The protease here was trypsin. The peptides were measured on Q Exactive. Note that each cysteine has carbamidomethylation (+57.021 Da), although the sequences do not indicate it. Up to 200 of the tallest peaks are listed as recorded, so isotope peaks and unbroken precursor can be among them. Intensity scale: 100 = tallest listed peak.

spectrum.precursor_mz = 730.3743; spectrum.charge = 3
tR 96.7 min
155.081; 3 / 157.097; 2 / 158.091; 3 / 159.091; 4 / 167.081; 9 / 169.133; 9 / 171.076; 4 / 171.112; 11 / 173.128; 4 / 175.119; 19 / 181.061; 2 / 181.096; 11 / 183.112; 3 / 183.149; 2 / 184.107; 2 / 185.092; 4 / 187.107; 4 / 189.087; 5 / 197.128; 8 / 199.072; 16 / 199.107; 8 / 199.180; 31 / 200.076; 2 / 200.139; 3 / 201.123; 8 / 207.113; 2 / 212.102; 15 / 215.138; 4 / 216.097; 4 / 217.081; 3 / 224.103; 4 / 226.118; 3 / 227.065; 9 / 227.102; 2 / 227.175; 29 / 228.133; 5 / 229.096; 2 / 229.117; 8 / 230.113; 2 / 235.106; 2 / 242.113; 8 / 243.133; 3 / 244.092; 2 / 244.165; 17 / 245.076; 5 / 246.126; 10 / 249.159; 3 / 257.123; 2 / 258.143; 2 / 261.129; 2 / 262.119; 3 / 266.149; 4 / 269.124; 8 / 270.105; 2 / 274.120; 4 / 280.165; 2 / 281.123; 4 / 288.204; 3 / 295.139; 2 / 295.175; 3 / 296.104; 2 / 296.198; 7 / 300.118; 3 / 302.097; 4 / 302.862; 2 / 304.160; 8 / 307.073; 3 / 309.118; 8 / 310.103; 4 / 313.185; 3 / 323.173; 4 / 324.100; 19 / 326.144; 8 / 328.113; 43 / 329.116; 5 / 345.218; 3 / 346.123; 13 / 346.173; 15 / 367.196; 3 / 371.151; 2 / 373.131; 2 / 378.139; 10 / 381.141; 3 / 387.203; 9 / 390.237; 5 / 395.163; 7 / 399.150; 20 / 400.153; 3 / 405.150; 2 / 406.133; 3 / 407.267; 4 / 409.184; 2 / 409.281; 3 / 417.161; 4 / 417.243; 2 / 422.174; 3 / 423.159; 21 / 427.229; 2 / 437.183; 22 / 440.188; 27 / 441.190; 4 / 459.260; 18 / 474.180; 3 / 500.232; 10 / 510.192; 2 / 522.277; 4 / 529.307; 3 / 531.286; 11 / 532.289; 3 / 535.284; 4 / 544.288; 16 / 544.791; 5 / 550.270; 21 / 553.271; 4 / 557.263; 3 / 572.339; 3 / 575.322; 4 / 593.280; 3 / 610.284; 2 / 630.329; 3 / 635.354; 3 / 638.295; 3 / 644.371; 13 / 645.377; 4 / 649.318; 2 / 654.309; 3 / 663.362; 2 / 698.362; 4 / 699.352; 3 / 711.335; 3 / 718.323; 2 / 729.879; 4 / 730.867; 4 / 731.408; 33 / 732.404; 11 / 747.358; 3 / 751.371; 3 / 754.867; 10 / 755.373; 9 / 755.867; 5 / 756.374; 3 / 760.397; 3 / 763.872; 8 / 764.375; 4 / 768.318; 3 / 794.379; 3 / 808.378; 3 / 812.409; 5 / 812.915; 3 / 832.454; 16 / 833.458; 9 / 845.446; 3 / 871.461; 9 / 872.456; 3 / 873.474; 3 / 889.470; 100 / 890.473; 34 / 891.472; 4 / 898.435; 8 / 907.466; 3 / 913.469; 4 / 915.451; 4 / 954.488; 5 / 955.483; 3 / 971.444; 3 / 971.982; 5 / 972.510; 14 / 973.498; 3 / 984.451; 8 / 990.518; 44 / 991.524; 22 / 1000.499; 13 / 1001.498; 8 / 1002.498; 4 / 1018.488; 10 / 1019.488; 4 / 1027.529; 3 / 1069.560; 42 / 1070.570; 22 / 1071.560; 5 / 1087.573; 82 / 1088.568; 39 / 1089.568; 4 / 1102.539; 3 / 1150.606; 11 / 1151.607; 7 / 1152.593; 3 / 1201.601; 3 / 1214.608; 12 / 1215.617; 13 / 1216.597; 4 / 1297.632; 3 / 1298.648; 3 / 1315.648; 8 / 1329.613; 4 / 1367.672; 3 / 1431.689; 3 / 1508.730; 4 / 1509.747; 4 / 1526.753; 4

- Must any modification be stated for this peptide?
  No.

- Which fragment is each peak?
  175.119 -> y1 | 304.160 -> y2 | 417.243 -> y3 | 531.286 -> y4 | 266.149 -> y4++ | 644.371 -> y5 | 832.454 -> y7 | 889.470 -> y8 | 990.518 -> y9 | 1087.573 -> y10 | 544.288 -> y10++ | 1201.601 -> y11 | 1315.648 -> y13 | 1526.753 -> y15 | 763.872 -> y15++ | 227.175 -> b2 | 390.237 -> b3 | 550.270 -> b4 | 760.397 -> b6 | 1102.539 -> b10 | 158.091 -> y1-NH3 | 871.461 -> y8-H2O | 972.510 -> y9-H2O | 973.498 -> y9-NH3 | 1069.560 -> y10-H2O | 535.284 -> y10-H2O++ | 1297.632 -> y13-H2O | 649.318 -> y13-H2O++ | 1508.730 -> y15-H2O | 754.867 -> y15-H2O++ | 913.469 -> b8-H2O | 199.180 -> a2 | 522.277 -> a4 | 732.404 -> a6 | 171.076 -> TS-H2O internal | 171.112 -> PT-CO internal | 173.128 -> SL-CO internal | 181.096 -> PT-H2O internal | 183.112 -> SL-H2O internal | 184.107 -> PN-CO internal | 189.087 -> TS internal | 199.107 -> PT internal | 200.139 -> LN-CO internal | 201.123 -> SL internal | 212.102 -> PN internal | 215.138 -> LE-CO internal | 228.133 -> LN internal | 243.133 -> LE internal | 246.126 -> CI-CO internal | 269.124 -> PNG internal | 274.120 -> CI internal | 296.104 -> YC-CO internal | 324.100 -> YC internal | 326.144 -> PNGG internal | 437.183 -> LYC internal | 440.188 -> PNGGN internal | 441.190 -> PNGGN internal 13C | 532.289 -> y4 13C | 544.791 -> y10++ 13C | 645.377 -> y5 13C | 755.373 -> y15-H2O++ 13C | 764.375 -> y15++ 13C | 833.458 -> y7 13C | 872.456 -> y8-H2O 13C | 890.473 -> y8 13C | 891.472 -> y8 13C2 | 991.524 -> y9 13C | 1070.570 -> y10-H2O 13C | 1088.568 -> y10 13C | 1089.568 -> y10 13C2 | 1509.747 -> y15-H2O 13C

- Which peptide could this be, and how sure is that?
  ILYCIPNGGNPTGTSLNLER
Est. probability: 0.99

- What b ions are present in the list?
  b2, b3, b4, b6 and b10.

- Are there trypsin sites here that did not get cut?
  Zero.

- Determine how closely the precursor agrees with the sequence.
  Calculated m/z: 730.3722; error: +2.9 ppm.